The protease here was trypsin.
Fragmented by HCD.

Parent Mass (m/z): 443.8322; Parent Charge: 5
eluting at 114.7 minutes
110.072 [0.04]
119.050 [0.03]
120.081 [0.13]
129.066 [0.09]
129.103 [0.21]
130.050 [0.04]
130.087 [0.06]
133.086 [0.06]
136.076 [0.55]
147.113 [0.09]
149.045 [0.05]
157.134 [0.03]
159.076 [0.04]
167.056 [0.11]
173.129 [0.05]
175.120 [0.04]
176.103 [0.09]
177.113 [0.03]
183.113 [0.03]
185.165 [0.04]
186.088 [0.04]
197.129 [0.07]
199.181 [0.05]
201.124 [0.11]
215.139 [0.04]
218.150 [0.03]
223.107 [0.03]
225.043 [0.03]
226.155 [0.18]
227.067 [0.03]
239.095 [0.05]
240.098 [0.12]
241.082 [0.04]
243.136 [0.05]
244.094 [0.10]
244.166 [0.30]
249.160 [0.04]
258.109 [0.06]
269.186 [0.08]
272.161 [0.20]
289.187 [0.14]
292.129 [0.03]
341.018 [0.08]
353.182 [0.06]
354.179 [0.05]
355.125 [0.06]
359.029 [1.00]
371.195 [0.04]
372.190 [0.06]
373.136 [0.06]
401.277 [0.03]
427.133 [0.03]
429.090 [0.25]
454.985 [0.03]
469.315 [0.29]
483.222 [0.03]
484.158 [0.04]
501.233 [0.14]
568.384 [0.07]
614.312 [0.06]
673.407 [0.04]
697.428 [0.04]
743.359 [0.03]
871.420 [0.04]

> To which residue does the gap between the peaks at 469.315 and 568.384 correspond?
A difference of 99.069 is observed; it matches valine (V), residue mass 99.068.

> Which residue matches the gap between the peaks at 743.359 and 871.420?
The gap is 128.061, which matches glutamine (Q), residue mass 128.059.

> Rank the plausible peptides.
1. KNEELEQLYQDQEVPKPK - 0.99

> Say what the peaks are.
y1 (147.113); y2 (244.166); y4 (469.315); y5 (568.384); y6 (697.428); b3 (372.190); b4 (501.233); b5 (614.312); b6 (743.359); b7 (871.420); y1-H2O (129.103); y1-NH3 (130.087); y2-H2O (226.155); b3-H2O (354.179); b4-H2O (483.222); LEQ-H2O internal (353.182); NEE-H2O internal (355.125); LEQ internal (371.195); NEE internal (373.136); imm Y (136.076)

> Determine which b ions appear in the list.
b3, b4, b5, b6 and b7.

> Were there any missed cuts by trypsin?
1 (after K1).